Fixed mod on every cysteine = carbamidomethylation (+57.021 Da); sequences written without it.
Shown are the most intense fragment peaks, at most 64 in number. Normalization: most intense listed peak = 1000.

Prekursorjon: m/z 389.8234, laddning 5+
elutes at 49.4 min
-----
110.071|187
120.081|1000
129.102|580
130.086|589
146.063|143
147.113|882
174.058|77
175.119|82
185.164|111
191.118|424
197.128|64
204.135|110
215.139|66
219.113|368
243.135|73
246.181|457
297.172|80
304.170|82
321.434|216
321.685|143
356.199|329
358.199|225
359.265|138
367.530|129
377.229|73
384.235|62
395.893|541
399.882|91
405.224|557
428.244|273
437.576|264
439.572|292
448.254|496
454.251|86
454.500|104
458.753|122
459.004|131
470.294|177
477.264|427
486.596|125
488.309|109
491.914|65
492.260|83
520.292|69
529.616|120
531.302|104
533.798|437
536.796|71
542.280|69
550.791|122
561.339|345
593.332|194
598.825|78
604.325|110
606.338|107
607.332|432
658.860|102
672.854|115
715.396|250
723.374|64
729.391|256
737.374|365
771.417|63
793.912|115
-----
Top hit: INRIFHERFPFELVK
Certainty: 50%
Other candidates: INRIFHERFPFEIVK [50%]
The I/L forms fit the peaks equally well.
Precursor neutral mass: 1944.081 Da
Peak identities for the first candidate: 110.071: Imm-H, 120.081: Imm-F, 129.102: y1-H2O, 130.086: y1-NH3, 147.113: y1, 215.139: internal EL-CO, 243.135: internal EL, 246.181: y2, 304.170: b7^3+, 356.199: b8^3+, 359.265: y3, 384.235: b3, 405.224: b9^3+, 437.576: b10^3+, 470.294: y4-H2O, 486.596: b11^3+, 488.309: y4, 529.616: b12^3+, 531.302: internal NRIF, 533.798: b8^2+, 598.825: b9-NH3^2+, 607.332: b9^2+, 715.396: y6-NH3, 729.391: b11^2+, 793.912: b12^2+

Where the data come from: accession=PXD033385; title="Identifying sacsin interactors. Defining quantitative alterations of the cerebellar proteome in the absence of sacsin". Species listed for the study: Homo sapiens and Mus musculus. Experimental condition: strain: C57BL/6; material: cerebellum; genotype: Sacs knockout; extract: whole tissue lysate (8 M urea); method: Orbitrap Exploris 480. Digestion of the proteins employed trypsin. Fragmentation = HCD.